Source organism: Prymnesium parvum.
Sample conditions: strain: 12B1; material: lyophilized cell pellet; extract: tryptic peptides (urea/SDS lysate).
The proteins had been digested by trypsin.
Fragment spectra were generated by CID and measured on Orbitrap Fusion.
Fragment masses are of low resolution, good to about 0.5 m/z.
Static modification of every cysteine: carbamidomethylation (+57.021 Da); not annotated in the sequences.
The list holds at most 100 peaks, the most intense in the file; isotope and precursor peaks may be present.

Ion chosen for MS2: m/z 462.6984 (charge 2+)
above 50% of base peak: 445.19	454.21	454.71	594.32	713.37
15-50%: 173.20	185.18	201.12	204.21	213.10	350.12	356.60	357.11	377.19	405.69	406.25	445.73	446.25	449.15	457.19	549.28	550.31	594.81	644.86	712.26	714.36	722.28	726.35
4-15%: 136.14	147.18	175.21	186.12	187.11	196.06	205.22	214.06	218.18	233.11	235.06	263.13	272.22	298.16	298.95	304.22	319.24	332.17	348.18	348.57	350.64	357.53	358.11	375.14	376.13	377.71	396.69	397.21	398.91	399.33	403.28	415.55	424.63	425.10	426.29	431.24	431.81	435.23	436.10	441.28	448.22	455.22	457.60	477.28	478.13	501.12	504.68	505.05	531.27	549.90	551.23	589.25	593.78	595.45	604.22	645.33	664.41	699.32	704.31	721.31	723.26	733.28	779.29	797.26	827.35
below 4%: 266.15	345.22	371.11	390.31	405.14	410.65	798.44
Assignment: DPYTEDGK
Probability correct: 99%
Close rivals: none found
Modified residues: none | Error: -5.4 ppm | Explained intensity: 19% | Cleavages seen: 6 of 7 | Order taken from the database: D1-P2
Ions assigned:
136.14	Y immonium
147.18	y(1)
185.18	a(2)
204.21	y(2)
213.10	b(2)
319.24	y(3)
348.18	a(3)
357.11	y(6)^2+
376.13	b(3)
431.24	y(4)-NH3
448.22	y(4)
477.28	b(4)
531.27	y(5)-H2O
549.28	y(5)
712.26	y(6)
721.31	b(6)